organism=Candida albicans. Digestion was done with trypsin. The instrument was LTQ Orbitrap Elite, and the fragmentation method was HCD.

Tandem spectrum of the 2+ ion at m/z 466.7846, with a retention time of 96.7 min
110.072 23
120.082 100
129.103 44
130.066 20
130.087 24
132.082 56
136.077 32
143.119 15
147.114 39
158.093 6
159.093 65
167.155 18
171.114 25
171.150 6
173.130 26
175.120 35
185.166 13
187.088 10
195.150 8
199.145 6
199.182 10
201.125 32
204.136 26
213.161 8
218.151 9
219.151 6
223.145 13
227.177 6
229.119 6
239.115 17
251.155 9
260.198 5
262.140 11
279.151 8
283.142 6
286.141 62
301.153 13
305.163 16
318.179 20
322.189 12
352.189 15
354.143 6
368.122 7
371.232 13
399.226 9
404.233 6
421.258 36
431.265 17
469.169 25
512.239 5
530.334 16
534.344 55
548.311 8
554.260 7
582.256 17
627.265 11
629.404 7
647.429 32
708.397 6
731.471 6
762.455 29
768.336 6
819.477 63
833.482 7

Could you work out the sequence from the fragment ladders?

The 2+ precursor at m/z 466.7846 corresponds to a neutral mass of 931.555 Da.

In the y series, reading runs from the C-terminus and begins at water plus a proton (19.018):
y1 175.120: +156.102 = R
y2 322.189: +147.069 = F
y3 421.258: +99.069 = V
y4 534.344: +113.086 = L/I
y5 647.429: +113.085 = L/I
y6 762.455: +115.026 = D
y7 819.477: +57.022 = G
Beyond the last y ion, up to the whole peptide (MH+): 113.08 = L/I

In the b series, reading runs from the N-terminus and begins at a proton (1.007):
b2 171.114: +170.107 = a gap that could be A + V, or G + L/I
b3 286.141: +115.027 = D
b4 399.226: +113.085 = L/I

Match: LGDIIVFR, calculated mass 931.549 Da. The masses do not tell L from I, so that choice is not read from the ladders.

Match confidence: 99%
Peaks accounted for:
| m/z | ion |
|---|---|
| 120.082 | immonium F |
| 819.477 | y(7) |
| 286.141 | b(3) |
| 534.344 | y(4) |
| 421.258 | y(3) |
| 175.120 | y(1) |
| 647.429 | y(5) |
| 762.455 | y(6) |
| 171.114 | b(2) |
| 305.163 | y(2)-NH3 |
| 143.119 | a(2) |
| 371.232 | a(4) |
| 322.189 | y(2) |
| 399.226 | b(4) |
| 158.093 | y(1)-NH3 |
| 404.233 | y(3)-NH3 |